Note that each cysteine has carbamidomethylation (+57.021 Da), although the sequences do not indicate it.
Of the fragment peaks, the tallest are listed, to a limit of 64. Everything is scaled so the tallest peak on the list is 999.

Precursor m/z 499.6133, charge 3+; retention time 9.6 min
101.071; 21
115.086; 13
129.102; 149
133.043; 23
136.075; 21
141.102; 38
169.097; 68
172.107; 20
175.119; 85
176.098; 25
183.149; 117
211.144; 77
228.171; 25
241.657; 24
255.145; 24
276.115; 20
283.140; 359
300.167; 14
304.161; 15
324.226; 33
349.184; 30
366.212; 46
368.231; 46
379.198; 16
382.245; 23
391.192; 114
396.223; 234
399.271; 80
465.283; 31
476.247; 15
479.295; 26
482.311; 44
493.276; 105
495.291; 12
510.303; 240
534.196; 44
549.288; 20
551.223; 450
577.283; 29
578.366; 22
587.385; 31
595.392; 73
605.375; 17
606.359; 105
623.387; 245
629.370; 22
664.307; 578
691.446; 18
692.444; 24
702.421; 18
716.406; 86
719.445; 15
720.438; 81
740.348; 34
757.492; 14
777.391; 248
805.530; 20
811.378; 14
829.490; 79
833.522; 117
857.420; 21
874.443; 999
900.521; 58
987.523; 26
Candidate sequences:
1. KVPGQLPLLCSER | 99%
Modified residues: only the fixed ones
Calculated monoisotopic mass: 1495.8181 Da
Explained intensity: 78%
Cleavages seen: 10 of 12
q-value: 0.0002
Ion assignments: 874.44 is y(7)+; 664.31 is y(5)+; 551.22 is y(4)+; 283.14 is int(PGQ); 777.39 is y(6)+; 623.39 is b(6)+; 510.30 is b(5)+; 396.22 is int(PGQL); 833.52 is b(8)+; 391.19 is y(3)+; 606.36 is b(6)-NH3+; 493.28 is b(5)-NH3+; 175.12 is y(1)+; 720.44 is b(7)+; 211.14 is b(2)-NH3+; 595.39 is a(6)+; 482.31 is a(5)+; 534.20 is y(4)-NH3+; 324.23 is int(LPL); 987.52 is y(8)+; 228.17 is b(2)+; 692.44 is a(7)+; 382.25 is b(4)+; 133.04 is Imm-C(cam); 101.07 is Imm-Q; 857.42 is y(7)-NH3+; 276.12 is y(4)++; 805.53 is a(8)+; 549.29 is y(9)-H2O++; 605.38 is b(6)-H2O+; 304.16 is y(2)+

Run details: Proteins were digested with trypsin. Analysis was carried out on Orbitrap Fusion Lumos.